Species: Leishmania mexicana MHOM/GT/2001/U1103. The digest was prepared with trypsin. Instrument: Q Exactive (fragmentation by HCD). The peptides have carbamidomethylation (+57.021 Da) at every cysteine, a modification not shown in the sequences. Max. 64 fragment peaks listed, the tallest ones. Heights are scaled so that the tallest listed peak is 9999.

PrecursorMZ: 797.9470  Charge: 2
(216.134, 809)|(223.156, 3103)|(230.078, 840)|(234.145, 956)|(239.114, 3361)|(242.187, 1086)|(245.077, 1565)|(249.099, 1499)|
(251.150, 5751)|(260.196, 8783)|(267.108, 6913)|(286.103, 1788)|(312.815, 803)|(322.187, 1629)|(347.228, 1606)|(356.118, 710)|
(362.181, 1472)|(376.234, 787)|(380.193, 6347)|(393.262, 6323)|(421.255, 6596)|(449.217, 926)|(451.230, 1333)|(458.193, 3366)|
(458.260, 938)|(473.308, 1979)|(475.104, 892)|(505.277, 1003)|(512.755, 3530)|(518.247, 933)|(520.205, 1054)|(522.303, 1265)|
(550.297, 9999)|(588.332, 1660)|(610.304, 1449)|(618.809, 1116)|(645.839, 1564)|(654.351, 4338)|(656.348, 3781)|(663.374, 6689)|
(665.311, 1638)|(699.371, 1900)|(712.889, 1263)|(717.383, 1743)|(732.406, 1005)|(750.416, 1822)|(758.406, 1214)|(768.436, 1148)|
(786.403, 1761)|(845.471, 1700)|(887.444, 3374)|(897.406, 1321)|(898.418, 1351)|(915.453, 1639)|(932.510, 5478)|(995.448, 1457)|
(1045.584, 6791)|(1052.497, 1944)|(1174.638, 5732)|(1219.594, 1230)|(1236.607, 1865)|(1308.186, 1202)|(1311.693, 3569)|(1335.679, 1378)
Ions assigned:
y2 +IK	260.20
y4 +NV	473.31
y5 +D	588.33
y6 +E	717.38
y7 +K	845.47
y8 +S	932.51
y9 +L	1045.58
y10 +E	1174.64
y11 +H	1311.69
y11²⁺	656.35
y12²⁺ +L	712.89
b4	421.26
b5 +E	550.30
b6 +L	663.37
b7 +S	750.42
b11	1236.61
b11²⁺	618.81
b12 +V	1335.68
y2-H2O	242.19
y6-H2O	699.37
b7-H2O	732.41
b11-NH3	1219.59
b11-NH3²⁺	610.30
a4	393.26
a5	522.30
internal SK	216.13
internal LH-CO	223.16
internal DN	230.08
internal HE-CO	239.11
internal ED	245.08
internal HE-H2O	249.10
internal LH	251.15
internal HE	267.11
internal ALH	322.19
internal LHE-H2O	362.18
internal LHE	380.19
internal ALHE	451.23
internal ELSK	458.26
ID: VALHELSKEDNVIK, 99%
Elemental formula: C70H119N19O23; Precursor mass error: +4.3 ppm; Explained intensity: 74%; Bonds covered: 11 of 13; Source protein: Uncharacterized protein (LMXM_27_1220, E9AZ25); Protein positions: 264-277; Neutral mass: 1593.879 Da; Order taken from the database: V1-A2, I13-K14